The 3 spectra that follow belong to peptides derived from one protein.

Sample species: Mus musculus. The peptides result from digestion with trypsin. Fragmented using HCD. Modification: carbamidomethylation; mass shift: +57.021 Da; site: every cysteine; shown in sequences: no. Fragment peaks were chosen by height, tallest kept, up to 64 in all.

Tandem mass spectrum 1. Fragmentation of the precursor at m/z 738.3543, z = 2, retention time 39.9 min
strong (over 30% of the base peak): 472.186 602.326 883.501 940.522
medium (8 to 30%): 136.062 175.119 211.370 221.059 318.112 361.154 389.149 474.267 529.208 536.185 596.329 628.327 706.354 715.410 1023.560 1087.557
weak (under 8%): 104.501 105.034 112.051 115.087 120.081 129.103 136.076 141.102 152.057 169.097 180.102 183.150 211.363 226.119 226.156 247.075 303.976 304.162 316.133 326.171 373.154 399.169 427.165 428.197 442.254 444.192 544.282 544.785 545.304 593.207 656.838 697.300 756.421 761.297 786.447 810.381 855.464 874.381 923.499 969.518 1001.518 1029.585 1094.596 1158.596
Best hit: M[+31.9898]GPAM[+15.9949]GPALGAGIER 90%
Peak identities: 175.119 is y1; 304.162 is y2; 474.267 is y4; 545.304 is y5; 602.326 is y6; 715.410 is y7; 786.447 is y8; 883.501 is y9; 442.254 is y9++; 940.522 is y10; 1087.557 is y11; 544.282 is y11++; 1158.596 is y12; 628.327 is y13++; 656.838 is y14++; 221.059 is b2; 318.112 is b3; 389.149 is b4; 536.185 is b5; 593.207 is b6; 761.297 is b8; 874.381 is b9; 923.499 is y10-NH3; 1023.560 is y11-CH4SO; 1094.596 is y12-CH4SO; 596.329 is y13-CH4SO++; 472.186 is b5-CH4SO; 529.208 is b6-CH4SO; 697.300 is b8-CH4SO; 810.381 is b9-CH4SO; 361.154 is a4; 706.354 is precursor-CH4SO++; 141.102 is internal PA-CO; 169.097 is internal PA; 226.119 is internal GPA; 316.133 is internal PAM[+15.9949]; 373.154 is internal GPAM[+15.9949]; 544.785 is y11++ isotope

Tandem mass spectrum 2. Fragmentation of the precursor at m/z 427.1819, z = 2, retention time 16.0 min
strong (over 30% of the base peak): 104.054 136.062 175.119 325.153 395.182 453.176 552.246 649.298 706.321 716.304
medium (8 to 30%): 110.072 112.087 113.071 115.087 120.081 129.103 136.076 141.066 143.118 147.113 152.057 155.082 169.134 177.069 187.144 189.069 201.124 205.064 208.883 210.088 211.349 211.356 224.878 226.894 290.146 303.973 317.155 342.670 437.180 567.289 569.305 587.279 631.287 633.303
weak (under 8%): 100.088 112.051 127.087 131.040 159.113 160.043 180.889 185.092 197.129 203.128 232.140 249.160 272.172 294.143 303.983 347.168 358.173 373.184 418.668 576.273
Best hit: M[+15.9949]GPVM[+31.9898]DR 90%
Peak identities: 175.119 is y1; 290.146 is y2; 453.176 is y3; 552.246 is y4; 649.298 is y5; 325.153 is y5++; 706.321 is y6; 205.064 is b2; 631.287 is y5-H2O; 141.066 is b2-CH4SO; 177.069 is a2; 395.182 is precursor-CH4SO++; 418.668 is precursor-NH3++; 104.054 is imm(M); 112.087 is imm(R-NH3)

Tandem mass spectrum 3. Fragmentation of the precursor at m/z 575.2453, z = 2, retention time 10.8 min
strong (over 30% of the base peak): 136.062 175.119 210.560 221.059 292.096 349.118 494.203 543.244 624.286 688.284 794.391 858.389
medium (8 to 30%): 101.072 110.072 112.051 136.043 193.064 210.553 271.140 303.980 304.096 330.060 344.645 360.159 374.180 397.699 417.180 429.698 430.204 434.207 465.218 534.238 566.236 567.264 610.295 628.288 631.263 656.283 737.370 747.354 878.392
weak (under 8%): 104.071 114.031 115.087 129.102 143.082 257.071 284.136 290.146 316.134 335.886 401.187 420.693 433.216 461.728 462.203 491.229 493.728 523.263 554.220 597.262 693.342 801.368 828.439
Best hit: M[+31.9898]GAGLGHGM[+15.9949]DR 90%
Peak identities: 175.119 is y1; 290.146 is y2; 494.203 is y4; 631.263 is y5; 316.134 is y5++; 688.284 is y6; 344.645 is y6++; 801.368 is y7; 401.187 is y7++; 858.389 is y8; 429.698 is y8++; 465.218 is y9++; 493.728 is y10++; 221.059 is b2; 292.096 is b3; 349.118 is b4; 462.203 is b5; 656.283 is b7; 430.204 is y4-CH4SO; 567.264 is y5-CH4SO; 284.136 is y5-CH4SO++; 624.286 is y6-CH4SO; 737.370 is y7-CH4SO; 794.391 is y8-CH4SO; 397.699 is y8-CH4SO++; 420.693 is y8-H2O++; 433.216 is y9-CH4SO++; 461.728 is y10-CH4SO++; 136.043 is a1; 193.064 is a2; 434.207 is a5; 628.288 is a7; 543.244 is precursor-CH4SO++; 566.236 is precursor-H2O++; 110.072 is imm(H)

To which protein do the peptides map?
Heterogeneous nuclear ribonucleoprotein M (Hnrnpm, Q9D0E1).

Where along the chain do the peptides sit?
MGAGLGHGMDR (418-428), MGPVMDR (543-549), MGPAMGPALGAGIER (591-605).

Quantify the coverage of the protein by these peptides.
Coverage 5% (33/729 residues).